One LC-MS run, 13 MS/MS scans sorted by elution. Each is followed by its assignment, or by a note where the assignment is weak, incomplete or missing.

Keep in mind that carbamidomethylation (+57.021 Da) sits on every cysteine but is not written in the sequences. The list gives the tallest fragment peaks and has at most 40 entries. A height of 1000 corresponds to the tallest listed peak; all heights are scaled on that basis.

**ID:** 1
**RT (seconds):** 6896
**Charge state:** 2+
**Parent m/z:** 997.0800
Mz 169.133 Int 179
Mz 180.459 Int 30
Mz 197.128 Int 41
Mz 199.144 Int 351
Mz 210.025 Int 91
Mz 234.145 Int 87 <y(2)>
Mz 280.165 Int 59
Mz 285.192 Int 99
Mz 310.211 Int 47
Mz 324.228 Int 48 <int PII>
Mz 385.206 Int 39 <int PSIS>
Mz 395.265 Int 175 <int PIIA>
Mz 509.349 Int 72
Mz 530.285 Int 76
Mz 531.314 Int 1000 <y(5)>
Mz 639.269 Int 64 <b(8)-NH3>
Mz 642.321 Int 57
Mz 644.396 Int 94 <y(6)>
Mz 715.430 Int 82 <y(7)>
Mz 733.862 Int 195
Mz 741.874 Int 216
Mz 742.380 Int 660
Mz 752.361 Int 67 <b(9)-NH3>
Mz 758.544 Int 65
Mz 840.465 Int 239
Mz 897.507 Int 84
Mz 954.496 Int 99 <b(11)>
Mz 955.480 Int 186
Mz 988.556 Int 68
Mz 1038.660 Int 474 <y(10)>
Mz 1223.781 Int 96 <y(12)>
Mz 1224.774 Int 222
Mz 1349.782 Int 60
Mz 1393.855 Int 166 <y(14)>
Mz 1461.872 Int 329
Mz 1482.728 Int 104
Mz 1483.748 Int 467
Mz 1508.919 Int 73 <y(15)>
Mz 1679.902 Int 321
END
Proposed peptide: GAAIGNDGLGKPIIALPSISK picked at isotope +1 (confidence 0.55); GAAIGN(deam)DGLGKPIIALPSISK (confidence 0.35)
Either deamidation, or the instrument picked a heavier isotope.
Source protein: Acetyl-CoA hydrolase (acer-1, Q18599)
Measured neutral mass: 1992.145 Da (M+1 peak)

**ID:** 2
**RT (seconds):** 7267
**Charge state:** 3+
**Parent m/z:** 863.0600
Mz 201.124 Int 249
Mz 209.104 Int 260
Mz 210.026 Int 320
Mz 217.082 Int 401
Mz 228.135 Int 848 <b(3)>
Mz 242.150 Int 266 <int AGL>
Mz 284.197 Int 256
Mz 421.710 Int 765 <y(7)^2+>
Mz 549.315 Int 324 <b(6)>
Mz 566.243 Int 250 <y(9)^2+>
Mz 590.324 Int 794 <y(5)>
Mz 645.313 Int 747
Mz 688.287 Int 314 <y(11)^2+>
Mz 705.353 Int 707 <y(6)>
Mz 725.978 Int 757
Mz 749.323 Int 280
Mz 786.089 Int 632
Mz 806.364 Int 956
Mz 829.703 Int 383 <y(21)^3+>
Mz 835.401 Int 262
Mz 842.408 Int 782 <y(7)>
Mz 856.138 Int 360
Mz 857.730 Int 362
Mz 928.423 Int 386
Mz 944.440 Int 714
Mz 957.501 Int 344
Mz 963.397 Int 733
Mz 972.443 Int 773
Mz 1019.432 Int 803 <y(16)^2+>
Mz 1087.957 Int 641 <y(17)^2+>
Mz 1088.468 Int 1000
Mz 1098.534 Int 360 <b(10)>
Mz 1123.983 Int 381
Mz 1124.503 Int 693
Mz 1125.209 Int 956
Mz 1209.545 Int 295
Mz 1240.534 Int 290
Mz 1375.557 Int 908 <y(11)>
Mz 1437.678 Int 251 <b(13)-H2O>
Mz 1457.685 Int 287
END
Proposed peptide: VAGLAHLCEFIEDCEHDNLSTR picked at isotope +1 (confidence 0.90)
Calculated mass: 2585.1639 Da
Intensity explained: 40%
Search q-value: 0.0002
Source protein: Probable coatomer subunit gamma (copg-1, Q22498)
Measured neutral mass: 2586.158 Da (M+1 peak)

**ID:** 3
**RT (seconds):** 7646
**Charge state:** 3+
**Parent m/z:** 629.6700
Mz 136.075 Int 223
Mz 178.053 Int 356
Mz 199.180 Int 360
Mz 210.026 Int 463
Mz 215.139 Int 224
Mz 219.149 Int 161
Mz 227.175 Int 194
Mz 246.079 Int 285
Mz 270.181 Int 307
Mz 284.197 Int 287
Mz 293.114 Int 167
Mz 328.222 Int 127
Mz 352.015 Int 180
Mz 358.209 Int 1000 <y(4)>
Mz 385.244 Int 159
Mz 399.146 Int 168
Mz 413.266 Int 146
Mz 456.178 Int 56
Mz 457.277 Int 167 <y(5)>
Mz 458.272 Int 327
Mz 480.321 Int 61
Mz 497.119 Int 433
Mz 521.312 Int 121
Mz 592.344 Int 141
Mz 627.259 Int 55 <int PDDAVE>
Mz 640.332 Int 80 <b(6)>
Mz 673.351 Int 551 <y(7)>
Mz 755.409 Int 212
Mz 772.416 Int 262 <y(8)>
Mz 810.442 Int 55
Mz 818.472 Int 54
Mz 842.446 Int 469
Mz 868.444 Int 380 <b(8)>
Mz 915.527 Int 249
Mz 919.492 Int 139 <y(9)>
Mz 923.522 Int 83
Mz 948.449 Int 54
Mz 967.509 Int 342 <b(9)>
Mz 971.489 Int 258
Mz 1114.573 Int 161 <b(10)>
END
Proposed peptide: KLPDDAVEVFVSEVPGGK picked at isotope +1 (confidence 0.90)
Calculated mass: 1884.9833 Da
Intensity explained: 33%
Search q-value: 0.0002
Source protein: 10-formyltetrahydrofolate dehydrogenase (alh-3, G5ECV9)
Measured neutral mass: 1885.988 Da (M+1 peak)

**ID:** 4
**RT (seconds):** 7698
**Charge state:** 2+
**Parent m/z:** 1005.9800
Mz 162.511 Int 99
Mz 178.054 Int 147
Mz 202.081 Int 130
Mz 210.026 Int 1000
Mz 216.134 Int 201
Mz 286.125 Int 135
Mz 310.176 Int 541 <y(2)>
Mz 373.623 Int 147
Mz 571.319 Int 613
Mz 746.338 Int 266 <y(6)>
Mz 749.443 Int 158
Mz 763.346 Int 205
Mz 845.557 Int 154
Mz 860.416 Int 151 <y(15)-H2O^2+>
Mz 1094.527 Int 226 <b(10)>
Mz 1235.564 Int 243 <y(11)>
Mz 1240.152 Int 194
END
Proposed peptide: NASKFNIGDFAVSFSDYK picked at isotope +1 (confidence 0.50)
Measured neutral mass: 2009.945 Da (M+1 peak)

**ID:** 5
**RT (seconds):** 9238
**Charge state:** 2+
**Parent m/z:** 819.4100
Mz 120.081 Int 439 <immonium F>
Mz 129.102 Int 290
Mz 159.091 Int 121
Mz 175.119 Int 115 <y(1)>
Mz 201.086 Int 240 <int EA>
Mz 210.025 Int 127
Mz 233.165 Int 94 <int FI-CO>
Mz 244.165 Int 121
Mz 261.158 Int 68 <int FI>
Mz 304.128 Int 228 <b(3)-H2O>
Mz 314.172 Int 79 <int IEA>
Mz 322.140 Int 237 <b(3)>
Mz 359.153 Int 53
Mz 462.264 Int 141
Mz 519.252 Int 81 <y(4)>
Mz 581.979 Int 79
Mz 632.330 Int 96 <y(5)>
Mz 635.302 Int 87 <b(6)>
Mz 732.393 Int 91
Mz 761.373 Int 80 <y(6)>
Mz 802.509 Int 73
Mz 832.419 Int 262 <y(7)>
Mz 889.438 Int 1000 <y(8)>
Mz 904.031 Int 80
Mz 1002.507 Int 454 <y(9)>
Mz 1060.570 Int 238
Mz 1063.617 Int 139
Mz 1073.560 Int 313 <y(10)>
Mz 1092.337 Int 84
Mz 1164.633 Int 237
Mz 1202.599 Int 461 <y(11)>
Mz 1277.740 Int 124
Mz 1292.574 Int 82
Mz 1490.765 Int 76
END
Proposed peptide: SSFIEALGAELTENR picked at isotope +1 (confidence 0.99)
Calculated mass: 1635.8104 Da
Intensity explained: 67%
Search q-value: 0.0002
Source protein: Methylmalonic aciduria type A homolog, mitochondrial (mmaa-1, Q22111)
Measured neutral mass: 1636.805 Da (M+1 peak)

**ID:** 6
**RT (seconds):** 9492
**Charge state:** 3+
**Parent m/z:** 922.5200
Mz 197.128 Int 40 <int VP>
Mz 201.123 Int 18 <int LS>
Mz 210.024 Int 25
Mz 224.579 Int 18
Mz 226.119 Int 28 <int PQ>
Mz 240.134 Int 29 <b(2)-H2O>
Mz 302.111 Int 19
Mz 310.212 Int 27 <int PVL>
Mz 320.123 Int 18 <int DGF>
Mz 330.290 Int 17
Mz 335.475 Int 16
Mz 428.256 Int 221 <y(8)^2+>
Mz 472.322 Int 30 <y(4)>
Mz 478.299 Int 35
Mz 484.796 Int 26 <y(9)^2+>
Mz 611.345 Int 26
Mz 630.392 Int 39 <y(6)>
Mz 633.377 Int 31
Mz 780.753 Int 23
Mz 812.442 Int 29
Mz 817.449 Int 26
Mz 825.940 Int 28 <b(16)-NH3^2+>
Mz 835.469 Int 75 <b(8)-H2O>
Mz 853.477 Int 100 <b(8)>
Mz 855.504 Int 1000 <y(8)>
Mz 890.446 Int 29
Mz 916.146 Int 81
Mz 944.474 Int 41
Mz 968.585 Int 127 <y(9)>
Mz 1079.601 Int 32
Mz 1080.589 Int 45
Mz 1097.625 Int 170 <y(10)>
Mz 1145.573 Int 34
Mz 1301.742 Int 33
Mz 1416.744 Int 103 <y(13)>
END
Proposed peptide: EKTPLGQVPVLSVDGFEIPQSAAIIR picked at isotope +1 (confidence 0.90)
Calculated mass: 2763.5171 Da
Intensity explained: 79%
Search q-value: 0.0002
Source protein: glutathione transferase (gst-26, Q9NAB4)
Measured neutral mass: 2764.538 Da (M+1 peak)

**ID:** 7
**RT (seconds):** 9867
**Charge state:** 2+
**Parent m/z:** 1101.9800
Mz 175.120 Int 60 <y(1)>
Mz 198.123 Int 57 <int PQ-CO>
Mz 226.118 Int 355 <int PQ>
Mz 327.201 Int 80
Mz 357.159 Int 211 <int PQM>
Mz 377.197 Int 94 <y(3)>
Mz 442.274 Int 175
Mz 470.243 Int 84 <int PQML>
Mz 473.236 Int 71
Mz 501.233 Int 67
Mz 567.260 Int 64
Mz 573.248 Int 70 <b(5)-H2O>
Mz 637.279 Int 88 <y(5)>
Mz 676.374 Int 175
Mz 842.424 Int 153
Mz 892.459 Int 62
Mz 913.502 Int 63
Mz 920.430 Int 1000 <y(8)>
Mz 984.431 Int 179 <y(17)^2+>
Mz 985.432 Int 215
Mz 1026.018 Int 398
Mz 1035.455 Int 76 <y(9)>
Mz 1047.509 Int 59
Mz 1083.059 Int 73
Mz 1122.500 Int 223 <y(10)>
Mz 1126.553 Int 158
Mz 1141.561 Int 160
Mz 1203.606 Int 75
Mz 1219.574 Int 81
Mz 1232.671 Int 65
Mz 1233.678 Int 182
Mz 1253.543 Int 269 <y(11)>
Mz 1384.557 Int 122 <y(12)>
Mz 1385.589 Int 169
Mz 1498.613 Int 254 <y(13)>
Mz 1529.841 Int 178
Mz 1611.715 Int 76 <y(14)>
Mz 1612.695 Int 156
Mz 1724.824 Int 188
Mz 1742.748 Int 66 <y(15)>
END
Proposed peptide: SFPQMLNMMSDPSVMEAMR picked at isotope +1 (confidence 0.99)
Calculated mass: 2200.9448 Da
Intensity explained: 52%
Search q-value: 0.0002
Source protein: Ubiquilin (ubql-1, G5EFF7)
Measured neutral mass: 2201.945 Da (M+1 peak)

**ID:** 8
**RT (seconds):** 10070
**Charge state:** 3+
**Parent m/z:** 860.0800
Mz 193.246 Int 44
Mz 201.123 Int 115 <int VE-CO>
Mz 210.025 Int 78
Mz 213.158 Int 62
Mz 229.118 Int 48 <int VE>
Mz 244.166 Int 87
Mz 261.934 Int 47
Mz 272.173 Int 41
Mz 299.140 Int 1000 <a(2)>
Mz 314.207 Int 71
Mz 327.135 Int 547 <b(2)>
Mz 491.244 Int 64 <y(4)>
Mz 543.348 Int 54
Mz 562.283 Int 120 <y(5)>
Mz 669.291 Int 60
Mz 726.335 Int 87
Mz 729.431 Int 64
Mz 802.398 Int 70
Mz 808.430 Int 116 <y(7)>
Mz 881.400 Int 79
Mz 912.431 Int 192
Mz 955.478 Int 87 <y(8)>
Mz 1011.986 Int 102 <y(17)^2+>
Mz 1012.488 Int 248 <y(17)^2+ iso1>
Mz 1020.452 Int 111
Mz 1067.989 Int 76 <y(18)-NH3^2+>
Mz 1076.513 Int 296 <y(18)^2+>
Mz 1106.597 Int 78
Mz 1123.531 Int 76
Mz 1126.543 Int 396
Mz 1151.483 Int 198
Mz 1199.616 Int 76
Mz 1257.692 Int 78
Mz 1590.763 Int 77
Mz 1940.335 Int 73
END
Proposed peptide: YYVESDAFQYIDKFFVANTEK picked at isotope +1 (confidence 0.75); YYVESDAFQ(deam)YIDKFFVANTEK (confidence 0.10)
Either deamidation, or the instrument picked a heavier isotope.
Source protein: Ras GTPase-activating protein-binding protein gtbp-1 (gtbp-1, Q21351)
Measured neutral mass: 2577.218 Da (M+1 peak)

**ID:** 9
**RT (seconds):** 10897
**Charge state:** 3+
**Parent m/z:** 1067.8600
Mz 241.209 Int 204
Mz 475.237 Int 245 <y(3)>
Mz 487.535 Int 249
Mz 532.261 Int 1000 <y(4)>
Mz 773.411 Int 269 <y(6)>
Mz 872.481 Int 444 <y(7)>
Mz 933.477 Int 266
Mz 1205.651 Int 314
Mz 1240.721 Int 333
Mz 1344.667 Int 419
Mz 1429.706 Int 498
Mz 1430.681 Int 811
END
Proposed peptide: ITMMAEPLEKQLDEDIENEVVQIGWNR picked at isotope +1 (confidence 0.30); ITMMAEPLEKQLDEDIEN(deam)EVVQIGWNR (confidence 0.30)
Either deamidation, or the instrument picked a heavier isotope.
Measured neutral mass: 3200.558 Da (M+1 peak)

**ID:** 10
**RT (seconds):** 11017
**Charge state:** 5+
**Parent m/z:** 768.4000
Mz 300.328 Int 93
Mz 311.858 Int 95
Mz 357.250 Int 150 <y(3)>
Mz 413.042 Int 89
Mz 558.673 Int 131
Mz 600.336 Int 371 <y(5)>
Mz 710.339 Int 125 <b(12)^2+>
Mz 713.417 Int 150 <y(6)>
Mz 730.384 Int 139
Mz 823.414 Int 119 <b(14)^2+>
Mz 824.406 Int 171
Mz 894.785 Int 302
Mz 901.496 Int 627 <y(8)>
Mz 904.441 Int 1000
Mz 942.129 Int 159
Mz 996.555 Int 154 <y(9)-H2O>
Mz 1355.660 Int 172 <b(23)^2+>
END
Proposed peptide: LPPQHCDKNLTDLIDLCPHLVDDLLSTIDQPLK picked at isotope +1 (confidence 0.60)
Measured neutral mass: 3836.964 Da (M+1 peak)

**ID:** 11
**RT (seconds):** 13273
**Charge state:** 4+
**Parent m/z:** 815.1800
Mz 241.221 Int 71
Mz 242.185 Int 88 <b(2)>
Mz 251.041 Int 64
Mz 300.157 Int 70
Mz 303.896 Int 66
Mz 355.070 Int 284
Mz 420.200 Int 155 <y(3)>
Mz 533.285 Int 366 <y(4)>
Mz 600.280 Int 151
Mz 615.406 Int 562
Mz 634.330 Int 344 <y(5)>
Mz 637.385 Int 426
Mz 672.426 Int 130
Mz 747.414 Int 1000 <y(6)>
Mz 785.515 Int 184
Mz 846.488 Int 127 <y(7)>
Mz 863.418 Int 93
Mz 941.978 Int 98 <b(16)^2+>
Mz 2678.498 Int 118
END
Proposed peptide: IKPPLCFNENNILETVTALDQVLTLMNR picked at isotope +1 (confidence 0.40); IKPPLCFNENN(deam)ILETVTALDQVLTLMNR (confidence 0.15); IKPPLCFNEN(deam)NILETVTALDQVLTLMNR (confidence 0.15); IKPPLCFN(deam)ENNILETVTALDQVLTLMNR (confidence 0.15)
Either deamidation, or the instrument picked a heavier isotope.
Source protein: Ethanolamine-phosphate phospho-lyase homolog 1 (eppl-1, P91408)
Measured neutral mass: 3256.691 Da (M+1 peak)

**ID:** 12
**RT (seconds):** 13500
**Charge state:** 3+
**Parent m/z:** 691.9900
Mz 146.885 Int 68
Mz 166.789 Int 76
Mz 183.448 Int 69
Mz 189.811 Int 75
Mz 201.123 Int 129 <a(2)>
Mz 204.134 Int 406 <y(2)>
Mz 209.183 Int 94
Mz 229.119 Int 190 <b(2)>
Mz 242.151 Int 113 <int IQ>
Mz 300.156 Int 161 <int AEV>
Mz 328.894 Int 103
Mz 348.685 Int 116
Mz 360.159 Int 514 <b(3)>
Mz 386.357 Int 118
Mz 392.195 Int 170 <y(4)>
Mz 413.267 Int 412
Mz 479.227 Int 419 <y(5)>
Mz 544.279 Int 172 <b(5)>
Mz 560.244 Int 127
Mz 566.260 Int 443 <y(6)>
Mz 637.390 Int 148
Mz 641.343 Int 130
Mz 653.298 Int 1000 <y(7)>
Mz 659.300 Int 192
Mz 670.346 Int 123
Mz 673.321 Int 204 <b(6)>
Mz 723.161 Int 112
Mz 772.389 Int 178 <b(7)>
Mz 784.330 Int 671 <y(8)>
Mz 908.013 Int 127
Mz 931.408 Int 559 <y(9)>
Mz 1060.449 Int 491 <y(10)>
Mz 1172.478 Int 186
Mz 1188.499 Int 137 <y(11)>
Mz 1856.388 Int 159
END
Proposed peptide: LDMIAEVIQEFMSSSGMGK picked at isotope +1 (confidence 0.98)
Calculated mass: 2071.9628 Da
Intensity explained: 71%
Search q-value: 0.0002
Source protein: Probable glutathione S-transferase gst-36 (gst-36, Q09607)
Measured neutral mass: 2072.948 Da (M+1 peak)

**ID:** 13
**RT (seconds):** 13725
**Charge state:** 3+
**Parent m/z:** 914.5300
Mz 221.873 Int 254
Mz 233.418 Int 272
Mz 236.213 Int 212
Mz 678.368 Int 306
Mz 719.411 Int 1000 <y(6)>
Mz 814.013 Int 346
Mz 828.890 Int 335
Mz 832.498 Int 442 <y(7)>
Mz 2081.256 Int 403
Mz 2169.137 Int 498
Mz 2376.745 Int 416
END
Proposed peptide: LSTLGLTLANIDLVNEAGILVGQFLR picked at isotope +1 (confidence 0.50)
Measured neutral mass: 2740.568 Da (M+1 peak)

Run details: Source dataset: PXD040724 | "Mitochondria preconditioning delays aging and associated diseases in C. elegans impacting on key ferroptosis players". The biological source of the sample is Caenorhabditis elegans. About 4000 worms per sample lysed with a TissueLyser II, in-solution tryptic digestion, micro-SPE clean-up, LC-MS/MS on a Q Exactive. Sample conditions: material: whole worms; extract: tryptic digest of worm lysate. The protein sample was treated with trypsin for digestion. The data come from Q Exactive.